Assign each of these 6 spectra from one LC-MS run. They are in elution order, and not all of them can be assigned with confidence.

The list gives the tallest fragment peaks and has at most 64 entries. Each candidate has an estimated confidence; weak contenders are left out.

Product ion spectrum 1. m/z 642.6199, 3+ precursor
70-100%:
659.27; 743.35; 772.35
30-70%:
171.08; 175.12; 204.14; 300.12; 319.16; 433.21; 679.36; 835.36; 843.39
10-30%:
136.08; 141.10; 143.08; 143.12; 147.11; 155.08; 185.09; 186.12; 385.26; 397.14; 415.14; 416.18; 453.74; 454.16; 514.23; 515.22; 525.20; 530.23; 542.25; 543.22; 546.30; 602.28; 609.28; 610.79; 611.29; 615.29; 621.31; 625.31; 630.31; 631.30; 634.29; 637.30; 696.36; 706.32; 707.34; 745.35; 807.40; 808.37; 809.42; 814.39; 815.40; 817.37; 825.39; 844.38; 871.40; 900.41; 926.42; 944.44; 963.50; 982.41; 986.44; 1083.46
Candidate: EREDEIATM(+15.99)EC(+57.02)INN(+0.98)GK, 0.99
Backbone bonds with an ion: 12 of 15
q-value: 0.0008
Species: Homo sapiens
Measured neutral mass: 1924.838 Da
Fragment annotation: y1 147.11 | y2-H2O 186.12 | y2 204.14 | y3 319.16 | y4-NH3 416.18 | y4 433.21 | b4 530.23 | y5 546.30 | y11++ 634.29 | b5 659.27 | y6 706.32 | b6 772.35 | y7-H2O 817.37 | b7-H2O 825.39 | y7 835.36 | b7 843.39 | b8-H2O 926.42 | b8 944.44 | y8 982.41 | y9 1083.46

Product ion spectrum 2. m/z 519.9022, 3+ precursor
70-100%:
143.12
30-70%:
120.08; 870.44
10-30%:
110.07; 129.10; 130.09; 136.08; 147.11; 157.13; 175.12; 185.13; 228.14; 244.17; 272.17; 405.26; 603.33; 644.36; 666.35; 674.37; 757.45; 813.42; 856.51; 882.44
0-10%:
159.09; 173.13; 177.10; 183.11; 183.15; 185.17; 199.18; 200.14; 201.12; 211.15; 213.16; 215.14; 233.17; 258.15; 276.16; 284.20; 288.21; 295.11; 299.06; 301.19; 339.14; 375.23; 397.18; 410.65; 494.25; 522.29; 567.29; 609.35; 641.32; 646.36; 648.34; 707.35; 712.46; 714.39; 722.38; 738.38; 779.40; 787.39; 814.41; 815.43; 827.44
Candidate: (+27.99)-EHWSHDPFEAFK, 0.30 or something unlisted, 0.70
Measured neutral mass: 1556.685 Da
Fragment annotation: Imm-H 110.07 | Imm-F 120.08 | y1-H2O 129.10 | y1-NH3 130.09 | y1 147.11 | Imm-W 159.09 | y3++ 183.11 | b2 295.11 | b6++ 410.65 | y5 641.32 | y6 738.38

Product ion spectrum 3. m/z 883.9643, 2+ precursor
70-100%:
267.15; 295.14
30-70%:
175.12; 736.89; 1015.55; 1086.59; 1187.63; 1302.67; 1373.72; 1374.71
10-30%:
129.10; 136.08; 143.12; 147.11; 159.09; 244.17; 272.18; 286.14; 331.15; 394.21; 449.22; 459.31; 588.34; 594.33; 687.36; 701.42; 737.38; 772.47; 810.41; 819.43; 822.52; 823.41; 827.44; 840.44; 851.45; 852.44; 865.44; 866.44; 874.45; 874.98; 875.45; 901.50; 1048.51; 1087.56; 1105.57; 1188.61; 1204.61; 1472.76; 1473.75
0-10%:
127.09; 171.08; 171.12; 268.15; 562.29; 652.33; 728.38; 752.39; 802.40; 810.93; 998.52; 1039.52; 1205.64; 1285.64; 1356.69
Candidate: FFVADTANEALEAAK(+14.02)R, 0.85 or something unlisted, 0.15
Backbone bonds with an ion: 12 of 15
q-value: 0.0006
Species: Homo sapiens
Measured neutral mass: 1765.914 Da
Fragment annotation: y1 175.12 | a2 267.15 | b2 295.14 | b3 394.21 | y4 459.31 | y5 588.34 | y11++ 594.33 | y13++ 687.36 | y14-NH3++ 728.38 | y14++ 736.89 | y7 772.47 | y15++ 810.41 | precursor-NH3++ 875.45 | y8 901.50 | y9-NH3 998.52 | y9 1015.55 | y10 1086.59 | y11 1187.63 | y12-NH3 1285.64 | y12 1302.67 | y13-NH3 1356.69 | y13 1373.72 | y14 1472.76

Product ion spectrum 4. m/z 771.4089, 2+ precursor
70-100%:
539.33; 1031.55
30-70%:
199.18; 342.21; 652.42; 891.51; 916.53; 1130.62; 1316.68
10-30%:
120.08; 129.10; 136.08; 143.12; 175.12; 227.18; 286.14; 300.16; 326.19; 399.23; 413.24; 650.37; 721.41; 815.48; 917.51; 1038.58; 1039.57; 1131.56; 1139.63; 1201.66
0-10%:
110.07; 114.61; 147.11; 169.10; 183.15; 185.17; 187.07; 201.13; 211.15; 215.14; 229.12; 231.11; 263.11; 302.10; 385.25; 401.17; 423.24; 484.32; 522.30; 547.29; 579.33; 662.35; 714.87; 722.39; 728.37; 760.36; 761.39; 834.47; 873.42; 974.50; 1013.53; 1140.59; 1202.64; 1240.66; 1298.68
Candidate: unidentified
Measured neutral mass: 1540.803 Da

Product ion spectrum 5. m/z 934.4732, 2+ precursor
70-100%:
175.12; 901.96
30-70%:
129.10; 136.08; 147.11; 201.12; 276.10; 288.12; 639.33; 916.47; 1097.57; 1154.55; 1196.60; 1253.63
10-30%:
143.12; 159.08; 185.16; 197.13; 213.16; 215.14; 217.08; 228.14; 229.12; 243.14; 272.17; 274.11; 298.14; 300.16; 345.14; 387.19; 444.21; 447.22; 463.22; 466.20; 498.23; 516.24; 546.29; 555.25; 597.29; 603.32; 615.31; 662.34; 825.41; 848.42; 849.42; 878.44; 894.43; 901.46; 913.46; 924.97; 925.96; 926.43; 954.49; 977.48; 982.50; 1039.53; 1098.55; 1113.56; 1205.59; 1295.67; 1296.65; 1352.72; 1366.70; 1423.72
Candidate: EVSEAVVDTLE(+57.02)SEYLK, 0.70 or something unlisted, 0.30
Measured neutral mass: 1866.932 Da
Fragment annotation: y1-H2O 129.10 | Imm-Y 136.08 | y1 147.11 | a2 201.12 | b2 229.12 | int. SEA 288.12 | b3-H2O 298.14 | int. EAV 300.16 | int. LE(+57.02)S 387.19 | b5 516.24 | b6-H2O 597.29 | y5 639.33 | y6 825.41 | precursor-NH3++ 925.96 | y8 1039.53 | y9 1154.55 | y10 1253.63 | y12 1423.72

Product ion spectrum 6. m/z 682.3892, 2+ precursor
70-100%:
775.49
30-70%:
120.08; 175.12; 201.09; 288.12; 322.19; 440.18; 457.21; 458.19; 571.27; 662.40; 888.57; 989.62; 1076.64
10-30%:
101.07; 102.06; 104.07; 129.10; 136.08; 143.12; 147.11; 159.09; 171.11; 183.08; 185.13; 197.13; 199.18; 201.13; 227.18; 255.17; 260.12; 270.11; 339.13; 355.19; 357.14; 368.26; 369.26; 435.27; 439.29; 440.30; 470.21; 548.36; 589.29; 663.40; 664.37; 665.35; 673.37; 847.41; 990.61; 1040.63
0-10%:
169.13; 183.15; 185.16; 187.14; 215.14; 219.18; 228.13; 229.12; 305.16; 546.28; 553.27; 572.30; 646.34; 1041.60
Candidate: (+27.99)-TASSTLLNILFR, 0.90
Backbone bonds with an ion: 10 of 11
Species: Homo sapiens
Measured neutral mass: 1362.764 Da
Fragment annotation: a1 102.06 | Imm-F 120.08 | y1 175.12 | b2-H2O 183.08 | int. TL-CO 187.14 | int. LL-CO 199.18 | b2 201.09 | int. TL 215.14 | int. LL 227.18 | a3 260.12 | b3-H2O 270.11 | b3 288.12 | y2-NH3 305.16 | y2 322.19 | b4-H2O 357.14 | y3 435.27 | b5-H2O 458.19 | y4 548.36 | b6-H2O 571.27 | b6 589.29 | y5 662.40 | precursor-H2O++ 673.37 | y6 775.49 | y7 888.57 | y8 989.62 | y9 1076.64

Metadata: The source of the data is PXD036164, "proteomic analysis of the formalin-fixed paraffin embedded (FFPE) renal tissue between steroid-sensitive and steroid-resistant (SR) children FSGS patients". The biological material was derived from Homo sapiens. Proteolysis was carried out with trypsin. Instrument: Q Exactive HF (fragmentation by HCD).